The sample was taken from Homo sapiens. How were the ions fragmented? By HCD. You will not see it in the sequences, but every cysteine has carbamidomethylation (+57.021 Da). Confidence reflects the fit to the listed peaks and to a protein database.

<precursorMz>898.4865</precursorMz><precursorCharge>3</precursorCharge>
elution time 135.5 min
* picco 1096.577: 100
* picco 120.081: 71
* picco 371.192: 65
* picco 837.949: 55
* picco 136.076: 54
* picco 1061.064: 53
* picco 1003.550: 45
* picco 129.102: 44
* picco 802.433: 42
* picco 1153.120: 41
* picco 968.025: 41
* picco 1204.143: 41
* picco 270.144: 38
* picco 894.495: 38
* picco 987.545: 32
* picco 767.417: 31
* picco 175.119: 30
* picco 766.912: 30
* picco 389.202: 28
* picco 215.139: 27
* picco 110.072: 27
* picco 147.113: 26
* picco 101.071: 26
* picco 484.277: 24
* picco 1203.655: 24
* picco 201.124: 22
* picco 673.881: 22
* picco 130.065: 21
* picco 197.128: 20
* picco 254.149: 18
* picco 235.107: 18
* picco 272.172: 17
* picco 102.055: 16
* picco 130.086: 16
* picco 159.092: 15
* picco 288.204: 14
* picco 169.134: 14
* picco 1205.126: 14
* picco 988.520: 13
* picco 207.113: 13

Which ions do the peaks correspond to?
imm. E: 102.06
imm. F: 120.08
y1+: 175.12
int LT-H2O: 197.13
int SL: 201.12
int LT: 215.14
b3-H2O+: 270.14
y2+: 272.17
b4-H2O+: 371.19
b4+: 389.20
b5-H2O+: 484.28
y13++: 673.88
y15++: 766.91
y15++ iso1: 767.42
y16++: 802.43
y17++: 837.95
y18++: 894.50
y19++: 968.03
y20++: 1003.55
y21++: 1061.06
y22++: 1096.58
y23++: 1153.12
y24++: 1203.66

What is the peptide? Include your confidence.
SSLTIADAFIAAGESSAPTPPRPALPR (prob. 0.99)

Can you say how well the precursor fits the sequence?
Since the calculated m/z is 898.4801, the error works out to +7.1 ppm.

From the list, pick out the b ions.
b4.

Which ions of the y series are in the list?
y1, y2, y13, y15, y16, y17, y18, y19, y20, y21, y22, y23 and y24.